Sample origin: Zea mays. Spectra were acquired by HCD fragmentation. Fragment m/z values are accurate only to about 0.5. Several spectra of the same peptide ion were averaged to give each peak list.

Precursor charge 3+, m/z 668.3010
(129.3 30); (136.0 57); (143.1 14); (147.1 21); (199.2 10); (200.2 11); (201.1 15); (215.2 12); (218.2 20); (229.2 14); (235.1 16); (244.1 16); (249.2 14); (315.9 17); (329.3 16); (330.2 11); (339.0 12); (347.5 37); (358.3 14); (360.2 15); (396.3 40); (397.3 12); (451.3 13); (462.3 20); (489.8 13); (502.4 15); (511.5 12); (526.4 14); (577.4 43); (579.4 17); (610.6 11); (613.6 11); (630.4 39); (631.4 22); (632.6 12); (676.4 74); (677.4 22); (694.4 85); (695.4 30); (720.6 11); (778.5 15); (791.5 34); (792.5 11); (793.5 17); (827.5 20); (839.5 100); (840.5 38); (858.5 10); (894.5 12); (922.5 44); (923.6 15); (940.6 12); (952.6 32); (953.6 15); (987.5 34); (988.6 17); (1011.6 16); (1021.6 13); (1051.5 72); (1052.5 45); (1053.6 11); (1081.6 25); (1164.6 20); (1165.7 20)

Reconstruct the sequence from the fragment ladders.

The precursor's neutral mass is 2001.881 Da, given m/z 668.3010 and charge 3+.

From the C-terminus, the y series, with water plus one proton (19.018) as its origin:
y1 147.1: +128.1 = K/Q
y2 218.2: +71.1 = A
y4 462.3: +244.1 = maybe D + E, or F + P, or L/I + M, or M(+15.99) + P; order not shown
y5 577.4: +115.1 = D
y6 676.4: +99.0 = V
y7 839.5: +163.1 = Y
y8 952.6: +113.1 = L/I
y9 1081.6: +129.0 = E
End of the y ladder to MH+: 921.3 = an unread stretch

b series from the N-terminal end, starting value H+ (1.007):
b ion 451.3: +450.3 = an unread stretch
b ion 579.4: +128.1 = K/Q
b ion 694.4: +115.0 = D
b ion 791.5: +97.1 = P
b ion 922.5: +131.0 = M
b ion 1051.5: +129.0 = E
b ion 1164.6: +113.1 = L/I

Together the steps give [450.3 Da](K/Q)DPMELYVD[244.1 Da]A(K/Q), with each open stretch written as its mass. Each L may be isoleucine.

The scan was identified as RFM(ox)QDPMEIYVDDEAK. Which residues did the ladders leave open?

450.3: RFM(ox), 450.205 by calculation
244.1: DE, 244.070 by calculation
The peptide's calculated mass is 2001.881 Da.

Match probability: 99%
Annotation: {"a1 or y1-H2O": 129.3, "y1": 147.1, "y2": 218.2, "y3-H2O": 329.3, "y6²⁺ or b5-H2O²⁺": 339.0, "b6²⁺": 396.3, "b3": 451.3, "y4": 462.3, "b8²⁺": 526.4, "y5": 577.4, "b4": 579.4, "y6": 676.4, "b5": 694.4, "b5+i": 695.4, "b6": 791.5, "b6+i": 792.5, "y7": 839.5, "y7+i": 840.5, "a7": 894.5, "b7": 922.5, "b7+i": 923.6, "y8": 952.6, "y8+i": 953.6, "b8": 1051.5, "b8+i": 1052.5, "y9": 1081.6, "b9": 1164.6}